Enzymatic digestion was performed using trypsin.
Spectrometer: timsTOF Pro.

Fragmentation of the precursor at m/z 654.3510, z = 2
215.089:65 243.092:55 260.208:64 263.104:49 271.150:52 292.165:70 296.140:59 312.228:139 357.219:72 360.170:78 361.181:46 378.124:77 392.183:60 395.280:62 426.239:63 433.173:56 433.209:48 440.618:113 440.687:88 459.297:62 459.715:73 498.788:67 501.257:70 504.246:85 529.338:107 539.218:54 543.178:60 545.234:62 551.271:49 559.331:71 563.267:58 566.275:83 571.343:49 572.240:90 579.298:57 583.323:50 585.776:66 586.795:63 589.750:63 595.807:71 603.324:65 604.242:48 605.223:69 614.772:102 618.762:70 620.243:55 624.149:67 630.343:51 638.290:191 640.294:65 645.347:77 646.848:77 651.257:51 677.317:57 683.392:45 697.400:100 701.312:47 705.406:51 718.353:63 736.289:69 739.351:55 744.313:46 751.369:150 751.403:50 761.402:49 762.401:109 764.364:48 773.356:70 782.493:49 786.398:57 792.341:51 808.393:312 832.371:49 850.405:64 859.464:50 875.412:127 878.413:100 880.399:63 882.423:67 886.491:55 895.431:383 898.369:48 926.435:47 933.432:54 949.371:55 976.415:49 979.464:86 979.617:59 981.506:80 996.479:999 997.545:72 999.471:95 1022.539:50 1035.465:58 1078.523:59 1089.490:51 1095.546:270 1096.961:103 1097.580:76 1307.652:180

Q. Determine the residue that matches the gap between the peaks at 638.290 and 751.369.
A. The residue matching the gap of 113.079 is leucine or isoleucine (L/I), residue mass 113.084.

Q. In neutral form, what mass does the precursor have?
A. Computed: 1306.687 Da. Method: (m/z − 1.00728) × 2.

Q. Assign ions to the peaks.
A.
ion	m/z
y9	996.479
y8	895.431
y7	808.393
y10	1095.546
y5	638.290
y6	751.369
b3	312.228
y8-NH3	878.413
y9-NH3	979.464
parent-H2O++	645.347
y11-H2O++	595.807
y10-NH3	1078.523
y2-H2O	271.150

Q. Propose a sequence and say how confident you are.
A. VLVTSGLSDFNR
Est. probability: 0.99
Runners-up: none close

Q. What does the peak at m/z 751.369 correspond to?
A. The ion y6 gives the peak at m/z 751.369; it corresponds to the last 6 residues (LSDFNR), charge 1+.

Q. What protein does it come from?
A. Protein sidekick-2 (EOD39_0783, A0A662Z262, Acipenser ruthenus), residues 234 to 245; number of other genes with the same peptide: 13.

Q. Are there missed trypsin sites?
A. No.